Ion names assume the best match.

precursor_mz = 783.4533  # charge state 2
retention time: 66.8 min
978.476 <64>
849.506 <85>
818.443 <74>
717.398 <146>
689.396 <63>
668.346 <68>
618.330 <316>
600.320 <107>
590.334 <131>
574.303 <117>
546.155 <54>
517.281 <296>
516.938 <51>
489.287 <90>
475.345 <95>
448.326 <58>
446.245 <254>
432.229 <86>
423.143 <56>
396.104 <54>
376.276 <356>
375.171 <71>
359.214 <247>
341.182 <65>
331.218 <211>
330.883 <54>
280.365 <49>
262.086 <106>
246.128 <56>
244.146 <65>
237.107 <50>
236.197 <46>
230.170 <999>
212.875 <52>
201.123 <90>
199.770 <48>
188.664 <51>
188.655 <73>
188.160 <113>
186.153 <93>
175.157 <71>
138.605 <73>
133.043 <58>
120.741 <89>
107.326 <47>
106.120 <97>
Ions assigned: 133.043 -> imm(C(cam)); 201.123 -> int. TV; 230.170 -> whole tag; 262.086 -> int. TC(+57.02); 331.218 -> a1; 359.214 -> b1; 375.171 -> int. TC(+57.02)L; 376.276 -> y1; 446.245 -> b2; 475.345 -> y2; 489.287 -> a3; 517.281 -> b3; 590.334 -> a4; 600.320 -> b4-H2O; 618.330 -> b4; 717.398 -> b5; 818.443 -> b6; 849.506 -> y5; 978.476 -> b7
Assignment: (+229.16)-ESATVTC(+57.02)LVK(+229.16), near certain
PTMs: a TMT 6/10/11-plex tag on the N-terminus, carbamidomethylation on C7 and a TMT 6/10/11-plex tag on K10; Precursor error: +1.3 ppm; Intensity explained: 68%; Backbone bonds with an ion: 9 of 9; Precursor neutral mass: 1564.892 Da

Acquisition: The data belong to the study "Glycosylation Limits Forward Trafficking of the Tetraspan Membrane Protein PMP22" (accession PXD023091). Sample species: Homo sapiens. Sample conditions: strain: HEK293; material: cell lysate; treatment: anti-myc co-immunoprecipitation (PMP22 bait); extract: anti-myc immunoprecipitate; method: TMT 6-plex, MudPIT LC-MS/MS. The protein sample was treated with trypsin for digestion. The peptide ions were fragmented by HCD.